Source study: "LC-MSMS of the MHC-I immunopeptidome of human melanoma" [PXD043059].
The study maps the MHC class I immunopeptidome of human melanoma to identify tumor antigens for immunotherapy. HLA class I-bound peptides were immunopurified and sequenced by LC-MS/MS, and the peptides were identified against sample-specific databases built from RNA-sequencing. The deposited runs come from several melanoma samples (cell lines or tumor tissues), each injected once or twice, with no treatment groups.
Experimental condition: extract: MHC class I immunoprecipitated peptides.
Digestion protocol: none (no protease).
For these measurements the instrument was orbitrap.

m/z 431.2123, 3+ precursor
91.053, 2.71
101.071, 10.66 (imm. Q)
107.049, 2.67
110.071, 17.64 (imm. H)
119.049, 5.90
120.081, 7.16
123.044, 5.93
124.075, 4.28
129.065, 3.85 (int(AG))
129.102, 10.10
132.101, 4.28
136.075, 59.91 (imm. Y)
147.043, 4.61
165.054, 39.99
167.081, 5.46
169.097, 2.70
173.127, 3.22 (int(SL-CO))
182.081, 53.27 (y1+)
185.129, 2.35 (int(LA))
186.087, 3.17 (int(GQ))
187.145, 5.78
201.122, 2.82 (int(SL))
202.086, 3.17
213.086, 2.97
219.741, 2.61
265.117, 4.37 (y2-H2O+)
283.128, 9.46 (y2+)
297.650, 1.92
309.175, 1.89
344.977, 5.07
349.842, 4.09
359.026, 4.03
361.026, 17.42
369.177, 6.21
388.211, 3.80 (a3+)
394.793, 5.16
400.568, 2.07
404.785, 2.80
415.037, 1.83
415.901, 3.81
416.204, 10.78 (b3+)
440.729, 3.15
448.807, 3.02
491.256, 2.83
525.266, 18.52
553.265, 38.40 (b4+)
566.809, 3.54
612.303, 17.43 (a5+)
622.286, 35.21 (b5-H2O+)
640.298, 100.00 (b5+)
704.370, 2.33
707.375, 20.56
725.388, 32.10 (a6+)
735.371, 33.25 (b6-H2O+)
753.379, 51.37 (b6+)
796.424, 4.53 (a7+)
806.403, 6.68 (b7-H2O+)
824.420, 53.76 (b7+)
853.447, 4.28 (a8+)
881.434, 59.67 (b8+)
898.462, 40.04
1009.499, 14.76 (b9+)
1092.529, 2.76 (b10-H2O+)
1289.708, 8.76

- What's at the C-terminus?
  Tyrosine (Y)

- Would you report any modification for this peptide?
  No modification to report.

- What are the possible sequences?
  RMQHSLAGQTY
Confidence: high
Alternative assignments: n/a

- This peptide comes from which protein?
  WASH complex subunit 1 (WASHC1, A8K0Z3), residues 5 to 15; it is shared, with other genes numbering 2.

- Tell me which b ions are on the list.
  b3, b4, b5, b6, b7, b8 and b9.